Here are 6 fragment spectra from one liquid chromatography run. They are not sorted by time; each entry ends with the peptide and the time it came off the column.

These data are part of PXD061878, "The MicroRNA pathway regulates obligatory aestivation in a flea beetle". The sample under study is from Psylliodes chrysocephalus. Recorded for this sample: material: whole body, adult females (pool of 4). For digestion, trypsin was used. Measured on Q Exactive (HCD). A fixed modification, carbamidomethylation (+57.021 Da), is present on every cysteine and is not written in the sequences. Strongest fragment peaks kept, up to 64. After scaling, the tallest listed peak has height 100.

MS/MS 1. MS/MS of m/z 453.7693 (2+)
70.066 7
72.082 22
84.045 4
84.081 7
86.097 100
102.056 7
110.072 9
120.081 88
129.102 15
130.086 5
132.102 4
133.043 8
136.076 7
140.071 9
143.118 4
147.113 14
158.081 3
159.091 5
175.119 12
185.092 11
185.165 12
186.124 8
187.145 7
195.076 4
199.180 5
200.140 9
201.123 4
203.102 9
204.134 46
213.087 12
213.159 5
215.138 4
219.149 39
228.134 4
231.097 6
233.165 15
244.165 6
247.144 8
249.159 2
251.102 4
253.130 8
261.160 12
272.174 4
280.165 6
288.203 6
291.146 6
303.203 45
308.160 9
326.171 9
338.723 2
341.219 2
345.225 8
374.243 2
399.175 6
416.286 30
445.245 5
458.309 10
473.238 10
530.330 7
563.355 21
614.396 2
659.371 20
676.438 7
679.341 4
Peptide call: ETLFIVGK - very strong
Annotated peaks: 72.08 (imm. V), 84.05 (imm. E-H2O), 84.08 (imm. K-NH3), 86.10 (imm. L/I), 102.06 (a(1)), 120.08 (imm. F), 129.10 (y(1)-H2O), 130.09 (y(1)-NH3), 147.11 (y(1)), 185.17 (IV-CO internal), 186.12 (y(2)-H2O), 187.15 (TL-CO internal), 203.10 (a(2)), 204.13 (y(2)), 213.09 (b(2)-H2O), 213.16 (IV internal), 215.14 (TL internal), 231.10 (b(2)), 233.17 (LF-CO internal), 261.16 (LF internal), 303.20 (y(3)), 326.17 (b(3)-H2O), 338.72 (y(6)^2), 374.24 (LFI internal), 416.29 (y(4)), 473.24 (b(4)-H2O), 563.36 (y(5)), 676.44 (y(6))
tR = 40.7 min

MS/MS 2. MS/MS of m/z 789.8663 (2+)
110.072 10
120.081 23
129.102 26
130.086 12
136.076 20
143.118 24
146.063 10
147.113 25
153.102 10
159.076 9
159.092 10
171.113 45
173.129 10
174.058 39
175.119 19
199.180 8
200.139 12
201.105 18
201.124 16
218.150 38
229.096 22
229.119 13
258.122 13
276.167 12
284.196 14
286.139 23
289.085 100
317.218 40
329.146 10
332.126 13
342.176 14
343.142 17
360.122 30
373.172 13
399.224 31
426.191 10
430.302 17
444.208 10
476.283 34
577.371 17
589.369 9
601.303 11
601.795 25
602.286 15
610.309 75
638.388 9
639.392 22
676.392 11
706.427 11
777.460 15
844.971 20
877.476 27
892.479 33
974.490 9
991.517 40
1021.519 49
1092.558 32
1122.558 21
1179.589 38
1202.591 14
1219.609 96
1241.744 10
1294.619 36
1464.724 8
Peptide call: [Acetyl]-MDAPMNSNSISLTR - very strong
Annotated peaks: 146.06 (a(1)), 173.13 (SI-CO internal), 174.06 (b(1)), 175.12 (y(1)), 201.12 (SI internal), 276.17 (y(2)), 289.09 (b(2)), 332.13 (a(3)), 343.14 (PMN internal), 360.12 (b(3)), 476.28 (y(4)), 589.37 (y(5)), 601.30 (y(11)-H2O^2), 601.80 (y(11)-NH3^2), 610.31 (y(11)^2), 676.39 (y(6)), 877.48 (y(8)), 974.49 (y(9)-NH3), 991.52 (y(9)), 1122.56 (y(10)), 1202.59 (y(11)-NH3), 1219.61 (y(11))
tR = 61.1 min

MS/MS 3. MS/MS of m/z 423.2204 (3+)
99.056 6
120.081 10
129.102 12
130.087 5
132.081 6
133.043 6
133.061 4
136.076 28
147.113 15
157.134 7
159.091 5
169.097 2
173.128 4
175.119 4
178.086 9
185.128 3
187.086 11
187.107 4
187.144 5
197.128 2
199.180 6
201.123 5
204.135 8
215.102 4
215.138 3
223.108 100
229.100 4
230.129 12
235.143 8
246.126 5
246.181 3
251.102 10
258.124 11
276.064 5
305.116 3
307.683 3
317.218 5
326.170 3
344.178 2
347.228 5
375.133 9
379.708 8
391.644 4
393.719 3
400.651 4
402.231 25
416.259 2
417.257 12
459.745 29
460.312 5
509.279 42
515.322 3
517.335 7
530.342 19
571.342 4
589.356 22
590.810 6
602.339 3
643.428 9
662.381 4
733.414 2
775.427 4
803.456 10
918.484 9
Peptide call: SYVDCLLNRK - very strong
Annotated peaks: 129.10 (y(1)-H2O), 130.09 (y(1)-NH3), 133.04 (imm. C(cam)), 136.08 (imm. Y), 147.11 (y(1)), 187.11 (VD-CO internal), 215.10 (VD internal), 223.11 (a(2)), 251.10 (b(2)), 276.06 (DC internal), 375.13 (VDC internal), 393.72 (y(6)-NH3^2), 402.23 (y(6)^2), 417.26 (y(3)), 459.75 (y(7)^2), 509.28 (y(8)^2), 530.34 (y(4)), 590.81 (y(9)^2), 643.43 (y(5)), 803.46 (y(6)), 918.48 (y(7))
tR = 32.5 min

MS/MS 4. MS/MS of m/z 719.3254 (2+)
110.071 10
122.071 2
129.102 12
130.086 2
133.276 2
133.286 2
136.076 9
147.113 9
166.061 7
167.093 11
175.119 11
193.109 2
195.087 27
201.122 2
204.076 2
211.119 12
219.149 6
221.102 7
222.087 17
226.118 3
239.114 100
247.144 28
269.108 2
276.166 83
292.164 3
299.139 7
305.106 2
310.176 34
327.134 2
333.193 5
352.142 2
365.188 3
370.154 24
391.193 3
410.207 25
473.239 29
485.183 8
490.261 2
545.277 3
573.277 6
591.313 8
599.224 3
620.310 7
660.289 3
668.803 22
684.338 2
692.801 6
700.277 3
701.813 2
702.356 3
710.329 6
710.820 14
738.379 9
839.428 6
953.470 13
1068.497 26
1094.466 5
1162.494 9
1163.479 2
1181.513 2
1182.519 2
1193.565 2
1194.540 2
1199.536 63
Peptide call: THMDNTFTVDTR - very strong
Annotated peaks: 110.07 (imm. H), 175.12 (y(1)), 201.12 (TV internal), 211.12 (a(2)), 221.10 (b(2)-H2O), 239.11 (b(2)), 269.11 (HM internal), 276.17 (y(2)), 352.14 (b(3)-H2O), 370.15 (b(3)), 391.19 (y(3)), 473.24 (y(4)-NH3), 485.18 (b(4)), 490.26 (y(4)), 591.31 (y(5)), 599.22 (b(5)), 660.29 (y(11)-NH3^2), 668.80 (y(11)^2), 700.28 (b(6)), 710.33 (prec-H2O^2), 710.82 (prec-NH3^2), 738.38 (y(6)), 839.43 (y(7)), 953.47 (y(8)), 1068.50 (y(9)), 1162.49 (b(10)), 1181.51 (y(10)-H2O), 1182.52 (y(10)-NH3), 1199.54 (y(10))
tR = 21.9 min

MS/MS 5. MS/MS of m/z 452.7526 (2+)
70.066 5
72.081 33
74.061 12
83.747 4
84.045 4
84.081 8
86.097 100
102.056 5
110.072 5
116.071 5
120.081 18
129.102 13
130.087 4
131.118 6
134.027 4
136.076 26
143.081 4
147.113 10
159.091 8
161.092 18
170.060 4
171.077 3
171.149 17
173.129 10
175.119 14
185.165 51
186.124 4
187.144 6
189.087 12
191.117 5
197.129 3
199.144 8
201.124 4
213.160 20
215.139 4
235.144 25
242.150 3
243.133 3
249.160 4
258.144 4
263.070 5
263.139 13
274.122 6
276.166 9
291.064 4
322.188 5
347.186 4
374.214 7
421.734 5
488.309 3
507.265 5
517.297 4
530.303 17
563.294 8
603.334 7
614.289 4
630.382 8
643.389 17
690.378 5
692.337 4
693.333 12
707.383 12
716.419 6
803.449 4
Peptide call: TSLDVIEK - very strong
Annotated peaks: 72.08 (imm. V), 74.06 (a(1)), 84.05 (imm. E-H2O), 84.08 (imm. K-NH3), 86.10 (imm. L/I), 102.06 (imm. E), 129.10 (y(1)-H2O), 130.09 (y(1)-NH3), 147.11 (y(1)), 161.09 (a(2)), 171.08 (b(2)-H2O), 189.09 (b(2)), 258.14 (y(2)-H2O), 488.31 (y(4)), 603.33 (y(5)), 716.42 (y(6)), 803.45 (y(7))
tR = 25.6 min

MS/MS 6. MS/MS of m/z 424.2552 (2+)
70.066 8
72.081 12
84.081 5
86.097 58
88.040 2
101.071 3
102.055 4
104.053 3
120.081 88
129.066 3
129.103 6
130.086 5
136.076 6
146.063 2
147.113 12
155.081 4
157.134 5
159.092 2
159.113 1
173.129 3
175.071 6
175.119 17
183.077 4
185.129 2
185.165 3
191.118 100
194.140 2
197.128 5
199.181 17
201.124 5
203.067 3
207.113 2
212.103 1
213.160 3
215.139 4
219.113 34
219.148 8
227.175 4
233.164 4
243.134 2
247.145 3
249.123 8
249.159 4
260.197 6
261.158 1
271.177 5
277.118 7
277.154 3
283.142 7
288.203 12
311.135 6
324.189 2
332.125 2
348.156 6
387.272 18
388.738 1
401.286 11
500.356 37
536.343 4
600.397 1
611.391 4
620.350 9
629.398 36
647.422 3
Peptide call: AFEIVLR - very strong
Annotated peaks: 72.08 (imm. V), 86.10 (imm. L/I), 102.06 (imm. E), 120.08 (imm. F), 175.12 (y(1)), 185.17 (IV-CO internal), 191.12 (a(2)), 213.16 (IV internal), 215.14 (EI-CO internal), 219.11 (b(2)), 243.13 (EI internal), 249.12 (FE-CO internal), 271.18 (y(2)-NH3), 277.12 (FE internal), 288.20 (y(2)), 348.16 (b(3)), 387.27 (y(3)), 388.74 (y(6)^2), 500.36 (y(4)), 611.39 (y(5)-H2O), 629.40 (y(5))
tR = 42.8 min